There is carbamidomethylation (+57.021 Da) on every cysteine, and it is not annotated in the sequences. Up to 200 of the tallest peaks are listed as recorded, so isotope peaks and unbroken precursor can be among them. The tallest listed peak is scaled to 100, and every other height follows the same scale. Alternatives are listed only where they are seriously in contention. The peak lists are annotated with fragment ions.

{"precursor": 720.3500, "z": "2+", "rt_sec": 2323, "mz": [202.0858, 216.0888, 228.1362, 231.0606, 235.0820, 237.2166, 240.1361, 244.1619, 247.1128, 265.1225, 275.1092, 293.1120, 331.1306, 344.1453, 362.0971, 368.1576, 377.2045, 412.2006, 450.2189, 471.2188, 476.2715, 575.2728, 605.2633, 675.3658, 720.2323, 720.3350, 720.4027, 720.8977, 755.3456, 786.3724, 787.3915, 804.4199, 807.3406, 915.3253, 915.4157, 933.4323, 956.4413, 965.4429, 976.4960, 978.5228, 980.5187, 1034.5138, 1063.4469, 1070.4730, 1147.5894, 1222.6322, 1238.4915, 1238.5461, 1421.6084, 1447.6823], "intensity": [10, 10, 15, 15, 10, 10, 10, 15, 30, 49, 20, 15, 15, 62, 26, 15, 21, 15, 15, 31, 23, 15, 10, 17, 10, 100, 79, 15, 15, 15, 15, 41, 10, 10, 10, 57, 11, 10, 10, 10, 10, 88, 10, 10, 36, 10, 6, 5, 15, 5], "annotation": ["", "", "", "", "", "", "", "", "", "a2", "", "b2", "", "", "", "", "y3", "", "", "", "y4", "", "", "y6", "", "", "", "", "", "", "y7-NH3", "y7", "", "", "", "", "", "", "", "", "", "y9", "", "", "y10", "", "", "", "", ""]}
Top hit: EYLTEEAQVTEK
ID confidence: almost certain
Runners-up: none in contention
PTMs: none
Chemical formula: C62H98N14O25
Calculated monoisotopic mass: 1438.6828 Da
Precursor mass error: +1.9 ppm
Share of listed intensity explained: 28%
Bonds covered: 6 of 11
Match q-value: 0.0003
Observed mass: 1438.685 Da
Order taken from the database: E1-Y2, T4-E5, A7-Q8, T10-K12

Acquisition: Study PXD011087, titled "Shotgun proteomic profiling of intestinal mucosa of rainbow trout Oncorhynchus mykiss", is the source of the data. Species sampled: Oncorhynchus mykiss. Protease: trypsin. Instrument | TripleTOF 5600.